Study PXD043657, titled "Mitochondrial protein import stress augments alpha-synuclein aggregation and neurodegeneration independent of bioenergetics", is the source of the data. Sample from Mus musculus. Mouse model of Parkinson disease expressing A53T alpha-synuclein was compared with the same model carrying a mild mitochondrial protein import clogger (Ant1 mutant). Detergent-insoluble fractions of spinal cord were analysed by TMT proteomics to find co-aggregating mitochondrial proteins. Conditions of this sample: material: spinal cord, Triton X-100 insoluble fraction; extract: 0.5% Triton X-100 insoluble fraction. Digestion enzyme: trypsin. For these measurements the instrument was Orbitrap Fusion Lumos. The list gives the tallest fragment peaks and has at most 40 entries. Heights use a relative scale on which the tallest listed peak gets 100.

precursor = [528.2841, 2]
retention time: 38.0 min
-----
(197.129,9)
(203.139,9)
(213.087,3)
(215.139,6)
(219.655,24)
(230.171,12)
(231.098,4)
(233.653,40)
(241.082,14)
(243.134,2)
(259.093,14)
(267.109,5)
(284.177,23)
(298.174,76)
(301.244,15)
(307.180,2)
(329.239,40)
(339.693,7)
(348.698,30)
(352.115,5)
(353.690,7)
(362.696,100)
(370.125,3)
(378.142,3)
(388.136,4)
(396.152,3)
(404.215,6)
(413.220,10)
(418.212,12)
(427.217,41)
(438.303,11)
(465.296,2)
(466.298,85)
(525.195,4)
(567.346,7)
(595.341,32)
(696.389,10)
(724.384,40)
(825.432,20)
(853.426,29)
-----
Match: [TMT6plex]-VHEEEIA
Confidence: 90%
Modifications: a TMT 6/10/11-plex tag on the N-terminus | Elemental formula: C43[13C]4H75N10[15N]O16 | Calculated monoisotopic mass: 1054.5498 Da | Intensity explained: 69% | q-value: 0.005 | Source protein: Neurofilament light polypeptide (Nefl, P08551) | Protein's organism: Mus musculus
Assignments: y2 203.139, internal EI-CO 215.139, cleaved tag 230.171, internal EE-CO 231.098, internal EE-H2O 241.082, internal EI 243.134, internal EE 259.093, internal HE 267.109, a1 301.244, b1 329.239, b4-H2O(2+) 353.690, b4(2+) 362.696, internal EEE-H2O 370.125, internal HEE-H2O 378.142, internal EEE 388.136, internal HEE 396.152, b5-H2O(2+) 418.212, b5(2+) 427.217, a2 438.303, b2 466.298, internal HEEE 525.195, a3 567.346, b3 595.341, a4 696.389, b4 724.384, a5 825.432, b5 853.426